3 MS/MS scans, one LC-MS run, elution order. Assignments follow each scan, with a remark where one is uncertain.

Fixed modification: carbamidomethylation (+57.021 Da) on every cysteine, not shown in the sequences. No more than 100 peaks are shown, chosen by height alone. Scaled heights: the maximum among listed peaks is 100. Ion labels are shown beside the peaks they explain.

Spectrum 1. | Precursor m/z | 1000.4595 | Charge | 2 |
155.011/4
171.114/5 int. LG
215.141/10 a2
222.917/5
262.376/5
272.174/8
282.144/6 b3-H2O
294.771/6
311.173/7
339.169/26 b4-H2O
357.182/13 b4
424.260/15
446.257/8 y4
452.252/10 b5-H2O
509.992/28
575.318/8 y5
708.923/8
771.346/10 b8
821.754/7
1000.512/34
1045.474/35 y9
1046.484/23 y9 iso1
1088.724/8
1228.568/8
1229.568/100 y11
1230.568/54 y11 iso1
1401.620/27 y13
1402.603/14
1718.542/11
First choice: ELGGLEGDPSPEEDEGIQ[Deamidated]K (prob. 90%)
Modified residues: deamidation on Q18

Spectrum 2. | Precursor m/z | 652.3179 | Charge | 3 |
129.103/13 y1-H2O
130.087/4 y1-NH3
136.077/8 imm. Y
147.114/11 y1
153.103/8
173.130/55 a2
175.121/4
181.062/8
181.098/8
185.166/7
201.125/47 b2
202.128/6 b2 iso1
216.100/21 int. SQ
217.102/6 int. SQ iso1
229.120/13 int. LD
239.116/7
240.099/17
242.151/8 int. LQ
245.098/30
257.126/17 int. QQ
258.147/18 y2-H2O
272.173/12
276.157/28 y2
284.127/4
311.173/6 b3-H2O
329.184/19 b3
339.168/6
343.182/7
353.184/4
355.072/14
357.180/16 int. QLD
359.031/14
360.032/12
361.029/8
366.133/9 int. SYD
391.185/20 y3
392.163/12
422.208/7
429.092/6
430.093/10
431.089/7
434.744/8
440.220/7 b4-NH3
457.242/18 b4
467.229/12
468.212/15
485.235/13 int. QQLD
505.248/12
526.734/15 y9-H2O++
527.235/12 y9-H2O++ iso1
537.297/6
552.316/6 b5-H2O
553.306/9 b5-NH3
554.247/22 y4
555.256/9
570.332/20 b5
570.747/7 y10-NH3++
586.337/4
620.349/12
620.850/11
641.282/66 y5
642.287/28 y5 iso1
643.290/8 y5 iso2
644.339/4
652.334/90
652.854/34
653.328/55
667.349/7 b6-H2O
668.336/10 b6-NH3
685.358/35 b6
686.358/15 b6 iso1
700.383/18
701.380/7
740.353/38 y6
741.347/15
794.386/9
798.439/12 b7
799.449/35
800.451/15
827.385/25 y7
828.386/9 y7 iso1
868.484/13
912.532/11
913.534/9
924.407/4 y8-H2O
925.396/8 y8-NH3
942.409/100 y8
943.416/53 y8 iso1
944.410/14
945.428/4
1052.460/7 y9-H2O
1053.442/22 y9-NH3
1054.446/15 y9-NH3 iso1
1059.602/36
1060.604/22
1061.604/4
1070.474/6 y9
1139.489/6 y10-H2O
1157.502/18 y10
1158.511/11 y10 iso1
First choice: SLQQLDISQN[Deamidated]SVSYDEK (prob. 99%)
Modified residues: deamidation on N10

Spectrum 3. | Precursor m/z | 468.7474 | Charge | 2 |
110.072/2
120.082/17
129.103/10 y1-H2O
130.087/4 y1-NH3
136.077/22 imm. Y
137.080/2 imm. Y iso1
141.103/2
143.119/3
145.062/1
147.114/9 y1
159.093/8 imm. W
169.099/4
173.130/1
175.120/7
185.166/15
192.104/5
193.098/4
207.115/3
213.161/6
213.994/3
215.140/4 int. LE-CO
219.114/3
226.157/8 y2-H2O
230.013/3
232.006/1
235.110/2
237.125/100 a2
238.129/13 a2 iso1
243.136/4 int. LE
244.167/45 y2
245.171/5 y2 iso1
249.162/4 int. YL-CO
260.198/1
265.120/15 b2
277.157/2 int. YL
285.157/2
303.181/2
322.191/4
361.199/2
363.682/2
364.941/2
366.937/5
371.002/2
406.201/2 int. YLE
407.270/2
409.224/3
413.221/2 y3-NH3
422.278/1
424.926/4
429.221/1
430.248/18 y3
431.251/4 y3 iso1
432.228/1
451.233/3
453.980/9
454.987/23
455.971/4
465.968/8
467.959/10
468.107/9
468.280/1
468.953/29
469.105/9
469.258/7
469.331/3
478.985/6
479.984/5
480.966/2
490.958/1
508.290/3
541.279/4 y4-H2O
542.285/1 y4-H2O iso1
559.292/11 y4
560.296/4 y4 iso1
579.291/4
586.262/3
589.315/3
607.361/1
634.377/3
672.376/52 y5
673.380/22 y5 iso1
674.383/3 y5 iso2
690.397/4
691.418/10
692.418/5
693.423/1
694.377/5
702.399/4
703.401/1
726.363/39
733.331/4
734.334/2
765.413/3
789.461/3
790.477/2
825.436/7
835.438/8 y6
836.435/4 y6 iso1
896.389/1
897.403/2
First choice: TYLEWPK (prob. 70%) / TYLQ[Deamidated]WPK (prob. 20%)

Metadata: The biological material was derived from Homo sapiens. The digesting enzyme was trypsin. Fragmentation method: HCD.